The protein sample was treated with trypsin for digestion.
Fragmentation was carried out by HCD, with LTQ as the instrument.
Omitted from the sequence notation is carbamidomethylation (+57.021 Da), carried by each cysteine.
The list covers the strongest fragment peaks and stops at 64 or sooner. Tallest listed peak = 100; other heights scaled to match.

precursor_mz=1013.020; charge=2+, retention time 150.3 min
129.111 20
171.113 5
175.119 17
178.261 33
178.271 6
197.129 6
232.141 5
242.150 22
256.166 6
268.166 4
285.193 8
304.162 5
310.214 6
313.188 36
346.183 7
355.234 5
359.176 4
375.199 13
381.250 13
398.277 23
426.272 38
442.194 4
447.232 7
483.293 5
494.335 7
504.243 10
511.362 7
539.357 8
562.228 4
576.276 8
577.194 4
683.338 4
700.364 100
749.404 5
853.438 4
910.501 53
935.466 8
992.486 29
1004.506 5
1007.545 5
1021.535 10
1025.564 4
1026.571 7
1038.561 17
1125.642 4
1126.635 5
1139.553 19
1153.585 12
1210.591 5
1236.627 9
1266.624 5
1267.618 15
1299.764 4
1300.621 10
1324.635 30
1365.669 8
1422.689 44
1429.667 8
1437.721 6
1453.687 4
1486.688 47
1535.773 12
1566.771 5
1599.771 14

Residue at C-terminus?
Arginine, symbol R.

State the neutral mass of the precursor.
By the relation M = (m/z − 1.00728) × 2, M is 2024.025 Da.

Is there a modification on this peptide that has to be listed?
Yes, this peptide has oxidation on M9.

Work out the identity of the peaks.
- 175.119: y1 +R
- 304.162: y2 +E
- 375.199: y3 +A
- 504.243: y4 +E
- 700.364: y6 +PV
- 910.501: y8 +PI
- 1038.561: y9 +Q
- 1153.585: y10 +D
- 1300.621: y11 +M(+15.99)
- 1429.667: y12 +E
- 1486.688: y13 +G
- 1599.771: y14 +I
- 171.113: b2 +GL
- 242.150: b3 +A
- 313.188: b4 +A
- 426.272: b5 +L
- 539.357: b6 +I
- 683.338: y6-NH3
- 1021.535: y9-NH3
- 1236.627: y11-CH4SO
- 1365.669: y12-CH4SO
- 1422.689: y13-CH4SO
- 1535.773: y14-CH4SO
- 285.193: a4
- 398.277: a5
- 511.362: a6
- 1004.506: parent-NH3^2
- 197.129: internal-PV
- 256.166: internal-LAA
- 310.214: internal-IPV
- 355.234: internal-ALIG

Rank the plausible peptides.
GLAALIGEM(+15.99)DQPIPVEAER
Estimated confidence: 99%
Other candidates: none

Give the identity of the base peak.
The ion at m/z 700.364 is y6, corresponding to the last 6 residues (PVEAER), charge 1+.